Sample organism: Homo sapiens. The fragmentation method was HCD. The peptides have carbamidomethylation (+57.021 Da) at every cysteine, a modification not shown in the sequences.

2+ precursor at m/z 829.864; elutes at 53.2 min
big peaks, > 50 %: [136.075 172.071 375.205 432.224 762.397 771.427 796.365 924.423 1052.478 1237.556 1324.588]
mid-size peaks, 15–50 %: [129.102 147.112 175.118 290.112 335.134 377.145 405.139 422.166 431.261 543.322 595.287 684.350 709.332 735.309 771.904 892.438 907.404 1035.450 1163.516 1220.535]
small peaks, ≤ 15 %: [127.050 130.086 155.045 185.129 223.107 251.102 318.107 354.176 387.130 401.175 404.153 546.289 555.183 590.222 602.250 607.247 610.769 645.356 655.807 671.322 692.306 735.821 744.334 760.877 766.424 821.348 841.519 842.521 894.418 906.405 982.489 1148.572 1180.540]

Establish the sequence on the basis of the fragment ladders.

Precursor: m/z 829.864; charge: 2+; neutral mass: 1657.713 Da.

y ions in order from the C-terminus, measured from water plus a proton (19.018):
y1 147.112: +128.094 = K
y3 375.205: +228.093 = a gap that fits D + L/I, or E + V, or M + P, or N + N (order open)
y4 432.224: +57.019 = G
y5 595.287: +163.063 = Y
y6 709.332: +114.045 = N
y7 796.365: +87.033 = S
y8 924.423: +128.058 = Q
y9 1052.478: +128.055 = Q
y10 1180.540: +128.062 = Q
y11 1237.556: +57.016 = G
y12 1324.588: +87.032 = S
What is left from the last y ion to MH+: 334.13 = residues left unassigned

The b-ion series, read from the N-terminus, with a start of 1.007 (one proton):
b2 172.071: +171.064 = a gap that fits G + N (order open)
b3 335.134: +163.063 = Y
b4 422.166: +87.032 = S
b6 607.247: +185.081 = a gap that fits A + N, or G + Q (order open)
b7 735.309: +128.062 = Q

Partial sequence: [171.064 Da]YSGQQQSNYG[228.093 Da]K.

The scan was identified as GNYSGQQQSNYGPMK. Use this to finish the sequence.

171.064 Da is GN, whose residues add up to 171.064.
228.093 Da is PM, whose residues add up to 228.093.
Whole peptide: calculated 1657.715 Da, measured 1657.713.

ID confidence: confident
Fragment annotation: {"129.102": "y1-H2O", "130.086": "y1-NH3", "136.075": "immonium Y", "147.112": "y1", "155.045": "b2-NH3", "172.071": "b2", "223.107": "internal-YS-CO", "251.102": "internal-YS", "318.107": "b3-NH3", "335.134": "b3", "375.205": "y3", "401.175": "internal-SGQQ", "404.153": "b4-H2O", "405.139": "b4-NH3", "422.166": "b4", "432.224": "y4", "590.222": "b6-NH3", "595.287": "y5", "607.247": "b6", "610.769": "y11-NH3++", "692.306": "y6-NH3", "709.332": "y6", "735.309": "b7", "735.821": "y13-NH3++", "744.334": "y13++", "796.365": "y7", "821.348": "precursor-NH3++", "906.405": "y8-H2O", "907.404": "y8-NH3", "924.423": "y8", "1035.450": "y9-NH3", "1052.478": "y9", "1163.516": "y10-NH3", "1180.540": "y10", "1220.535": "y11-NH3", "1237.556": "y11", "1324.588": "y12"}